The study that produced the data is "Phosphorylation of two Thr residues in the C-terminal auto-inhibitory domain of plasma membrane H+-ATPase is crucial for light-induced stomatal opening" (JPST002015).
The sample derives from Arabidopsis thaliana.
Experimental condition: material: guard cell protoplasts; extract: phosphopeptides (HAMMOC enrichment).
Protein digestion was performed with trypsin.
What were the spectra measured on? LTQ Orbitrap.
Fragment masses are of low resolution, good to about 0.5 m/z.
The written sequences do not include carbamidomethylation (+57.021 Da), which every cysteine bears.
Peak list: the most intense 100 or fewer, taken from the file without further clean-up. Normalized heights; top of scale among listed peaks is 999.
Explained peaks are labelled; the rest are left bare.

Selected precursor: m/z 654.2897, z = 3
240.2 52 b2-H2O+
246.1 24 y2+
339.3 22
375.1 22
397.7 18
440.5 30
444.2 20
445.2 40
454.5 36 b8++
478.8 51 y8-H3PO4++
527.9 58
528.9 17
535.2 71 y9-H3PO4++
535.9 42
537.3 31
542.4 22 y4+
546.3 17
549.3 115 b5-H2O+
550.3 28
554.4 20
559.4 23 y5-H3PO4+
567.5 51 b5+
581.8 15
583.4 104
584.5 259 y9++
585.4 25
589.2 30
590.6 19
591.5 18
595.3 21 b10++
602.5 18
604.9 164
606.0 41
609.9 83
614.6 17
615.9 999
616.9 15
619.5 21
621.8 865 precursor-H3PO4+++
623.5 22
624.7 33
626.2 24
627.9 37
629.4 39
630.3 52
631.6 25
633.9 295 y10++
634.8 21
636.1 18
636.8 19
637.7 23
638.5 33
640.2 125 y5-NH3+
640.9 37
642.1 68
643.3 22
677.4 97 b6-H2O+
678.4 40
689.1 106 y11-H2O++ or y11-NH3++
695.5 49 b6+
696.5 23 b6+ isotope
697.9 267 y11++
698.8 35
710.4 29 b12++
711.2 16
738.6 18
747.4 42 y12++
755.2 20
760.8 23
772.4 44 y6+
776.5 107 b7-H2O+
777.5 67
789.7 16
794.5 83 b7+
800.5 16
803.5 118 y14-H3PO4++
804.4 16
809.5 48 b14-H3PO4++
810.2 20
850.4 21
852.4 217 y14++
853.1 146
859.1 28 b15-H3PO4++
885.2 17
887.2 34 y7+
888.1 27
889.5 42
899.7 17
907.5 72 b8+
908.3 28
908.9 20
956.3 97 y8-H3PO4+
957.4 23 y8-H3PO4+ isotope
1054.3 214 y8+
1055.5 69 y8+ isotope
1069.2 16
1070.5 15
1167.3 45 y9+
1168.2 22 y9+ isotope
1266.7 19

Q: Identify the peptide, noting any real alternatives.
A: EKPLVQVLS(+79.97)DDDS(+79.97)EVK, 99%

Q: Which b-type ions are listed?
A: b5, b6, b7, b8, b10 and b12.

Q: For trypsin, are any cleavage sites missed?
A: None.

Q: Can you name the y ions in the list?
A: y2, y4, y6, y7, y8, y9, y10, y11, y12 and y14.

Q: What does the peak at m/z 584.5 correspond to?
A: Peak m/z 584.5 -> y9++: the last 9 residues (LSDDDSEVK), charge 2+.